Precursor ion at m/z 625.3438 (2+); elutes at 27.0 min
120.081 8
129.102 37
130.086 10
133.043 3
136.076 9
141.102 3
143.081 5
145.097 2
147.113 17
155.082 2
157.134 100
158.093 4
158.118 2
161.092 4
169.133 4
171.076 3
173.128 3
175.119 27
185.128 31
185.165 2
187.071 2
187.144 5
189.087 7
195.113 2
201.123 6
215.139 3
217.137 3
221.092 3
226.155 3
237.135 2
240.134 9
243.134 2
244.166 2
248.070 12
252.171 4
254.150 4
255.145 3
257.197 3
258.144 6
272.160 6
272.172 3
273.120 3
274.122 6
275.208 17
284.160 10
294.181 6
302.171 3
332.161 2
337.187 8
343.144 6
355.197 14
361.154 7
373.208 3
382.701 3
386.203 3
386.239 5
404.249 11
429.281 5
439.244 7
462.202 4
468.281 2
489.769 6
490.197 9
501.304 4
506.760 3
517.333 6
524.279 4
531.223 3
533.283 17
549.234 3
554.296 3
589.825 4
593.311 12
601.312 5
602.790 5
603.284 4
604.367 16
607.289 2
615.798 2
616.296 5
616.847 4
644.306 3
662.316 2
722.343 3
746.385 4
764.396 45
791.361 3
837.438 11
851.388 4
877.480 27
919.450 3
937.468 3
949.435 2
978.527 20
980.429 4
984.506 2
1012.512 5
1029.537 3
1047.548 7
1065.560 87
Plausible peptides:
- AISTIC[+57.0215]SLEKK, 99%
Molecular formula: C53H96N14O18S
Calculated monoisotopic mass: 1248.6748 Da
Mass error: -1.4 ppm
Protein match: Anaphase-promoting complex subunit 7 (ANAPC7, Q9UJX3)
Residues: 220-230
Organism: Homo sapiens
Order taken from the database: none
Fragment ions: y1-H2O+ at 129.102, y1-NH3+ at 130.086, Imm-C(cam) at 133.043, y1+ at 147.113, a2+ at 157.134, internal-ST-CO at 161.092, internal-ST-H2O at 171.076, internal-IS-CO at 173.128, b2+ at 185.128, internal-TI-CO at 187.144, internal-ST at 189.087, internal-IS at 201.123, internal-TI at 215.139, internal-EK-H2O at 240.134, internal-LE at 243.134, a3+ at 244.166, internal-C[+57.0215]S at 248.070, b3-H2O+ at 254.150, y2-H2O+ at 257.197, internal-EK at 258.144, b3+ at 272.160, internal-IC[+57.0215] at 274.122, y2+ at 275.208, internal-IST-H2O at 284.160, internal-IST at 302.171, internal-IC[+57.0215]S-H2O at 343.144, b4-H2O+ at 355.197, internal-IC[+57.0215]S at 361.154, b4+ at 373.208, y6++ at 382.701, y3-H2O+ at 386.239, y3+ at 404.249, y7++ at 439.244, internal-STIC[+57.0215] at 462.202, b5-H2O+ at 468.281, y8++ at 489.769, internal-C[+57.0215]SLE at 490.197, y4+ at 517.333, y9-H2O++ at 524.279, y9++ at 533.283, y10++ at 589.825, y5+ at 604.367, y6-H2O+ at 746.385, y6+ at 764.396, y7+ at 877.480, y8+ at 978.527, y9-H2O+ at 1047.548, y9+ at 1065.560

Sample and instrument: The sample comes from Homo sapiens. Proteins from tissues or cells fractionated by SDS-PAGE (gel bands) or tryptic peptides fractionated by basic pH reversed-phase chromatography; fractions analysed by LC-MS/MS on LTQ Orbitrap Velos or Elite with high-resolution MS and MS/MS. Recorded for this sample: clinical group: histologically normal; time: fetal; material: testis; extract: basic reversed-phase peptide fractionation; method: basic reversed-phase fractionation, LTQ Orbitrap Elite; fraction: 03. The digest was prepared with trypsin. Note that fragmentation was by HCD.